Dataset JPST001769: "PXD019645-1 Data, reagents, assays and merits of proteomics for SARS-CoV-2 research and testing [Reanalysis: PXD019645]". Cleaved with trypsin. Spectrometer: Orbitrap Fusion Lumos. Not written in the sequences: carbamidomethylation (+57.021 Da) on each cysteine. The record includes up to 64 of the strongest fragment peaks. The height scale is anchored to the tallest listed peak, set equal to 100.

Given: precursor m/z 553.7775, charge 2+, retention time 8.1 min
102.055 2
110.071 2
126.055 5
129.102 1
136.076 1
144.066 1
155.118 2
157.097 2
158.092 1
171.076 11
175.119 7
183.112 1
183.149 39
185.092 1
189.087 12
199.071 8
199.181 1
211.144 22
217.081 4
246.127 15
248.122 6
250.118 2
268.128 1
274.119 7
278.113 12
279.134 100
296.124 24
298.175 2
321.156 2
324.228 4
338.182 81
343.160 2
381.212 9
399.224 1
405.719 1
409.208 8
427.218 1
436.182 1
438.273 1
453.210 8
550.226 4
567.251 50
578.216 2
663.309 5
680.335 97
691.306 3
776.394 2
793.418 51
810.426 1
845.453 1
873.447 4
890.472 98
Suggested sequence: ESPLLNDYR, probability 99%
Theoretical neutral mass: 1105.5404 Da; Share of listed intensity explained: 75%; Observed mass: 1105.540 Da
Assigned peaks: {"890.472": "y7", "680.335": "y5", "338.182": "y2", "793.418": "y6", "567.251": "y4", "183.149": "internal PL-CO", "296.124": "b3-H2O", "211.144": "internal PL", "189.087": "a2", "409.208": "b4-H2O", "199.071": "b2-H2O", "453.210": "y3", "175.119": "y1", "663.309": "y5-NH3", "217.081": "b2", "324.228": "internal PLL", "873.447": "y7-NH3", "550.226": "y4-NH3", "321.156": "y2-NH3", "776.394": "y6-NH3", "343.160": "internal LND", "102.055": "a1", "298.175": "internal SPL", "157.097": "internal SP-CO", "136.076": "imm(Y)", "158.092": "y1-NH3", "438.273": "internal PLLN", "185.092": "internal SP", "436.182": "y3-NH3", "427.218": "b4", "399.224": "a4"}